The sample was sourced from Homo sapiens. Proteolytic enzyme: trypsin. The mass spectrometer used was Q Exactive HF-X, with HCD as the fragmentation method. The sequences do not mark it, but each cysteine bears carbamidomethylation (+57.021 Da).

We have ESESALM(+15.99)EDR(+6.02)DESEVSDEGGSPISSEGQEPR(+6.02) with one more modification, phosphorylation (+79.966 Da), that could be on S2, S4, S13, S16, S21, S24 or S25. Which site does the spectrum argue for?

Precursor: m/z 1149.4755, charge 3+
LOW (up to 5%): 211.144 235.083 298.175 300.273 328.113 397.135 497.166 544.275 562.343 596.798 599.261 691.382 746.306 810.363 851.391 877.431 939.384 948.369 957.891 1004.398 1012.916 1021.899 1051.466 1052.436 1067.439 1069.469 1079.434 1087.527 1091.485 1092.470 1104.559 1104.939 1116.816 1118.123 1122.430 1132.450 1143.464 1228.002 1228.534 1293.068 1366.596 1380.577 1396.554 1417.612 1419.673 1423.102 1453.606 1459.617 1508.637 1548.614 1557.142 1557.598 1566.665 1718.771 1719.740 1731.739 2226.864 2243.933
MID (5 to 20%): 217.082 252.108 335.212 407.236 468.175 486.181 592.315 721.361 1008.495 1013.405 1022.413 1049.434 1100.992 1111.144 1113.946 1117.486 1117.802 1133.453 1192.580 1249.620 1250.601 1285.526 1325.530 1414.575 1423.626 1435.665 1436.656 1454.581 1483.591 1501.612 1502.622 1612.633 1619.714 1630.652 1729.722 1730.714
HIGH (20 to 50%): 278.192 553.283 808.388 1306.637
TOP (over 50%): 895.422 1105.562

The site turns out to be S16: ESESALM(+15.99)EDR(+6.02)DESEVS(+79.97)DEGGSPISSEGQEPR(+6.02). Supporting ion data: b13 at 1501.612, b14 at 1630.652 and b15 at 1729.722. Fit: S16, not S13. Take y11 at 1192.580, y12 at 1249.620 and y13 at 1306.637: this evidence fits S16 and not S21. Take y8 at 895.422, y10 at 1105.562 and y13 at 1306.637: this evidence fits S16 and not S24.

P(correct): 99%
Fragment matches: 278.192 is y2, 407.236 is y3, 592.315 is y5, 721.361 is y6, 808.388 is y7, 895.422 is y8, 1008.495 is y9, 1105.562 is y10, 553.283 is y10(2+), 1192.580 is y11, 596.798 is y11(2+), 1249.620 is y12, 1306.637 is y13, 1435.665 is y14, 217.082 is b2, 1285.526 is b11, 1414.575 is b12, 1501.612 is b13, 1630.652 is b14, 1729.722 is b15, 544.275 is y10-H2O(2+), 1619.714 is y16-H3PO4, 810.363 is y16-H3PO4(2+), 1228.534 is y23-H3PO4(2+), 1293.068 is y24-H3PO4(2+), 1366.596 is y25-H3PO4(2+), 1566.665 is y29-H3PO4(2+), 328.113 is b3-H2O, 486.181 is b5-H2O, 599.261 is b6-H2O, 746.306 is b7-H2O, 1396.554 is b12-H2O, 1483.591 is b13-H2O, 1612.633 is b14-H2O, 1021.899 is b18-H3PO4(2+), 1116.816 is precursor-H3PO4(3+), 1143.464 is precursor-H2O(3+), 211.144 is internal PI, 298.175 is internal SPI, 1502.622 is b13 M+1, 1730.714 is b15 M+1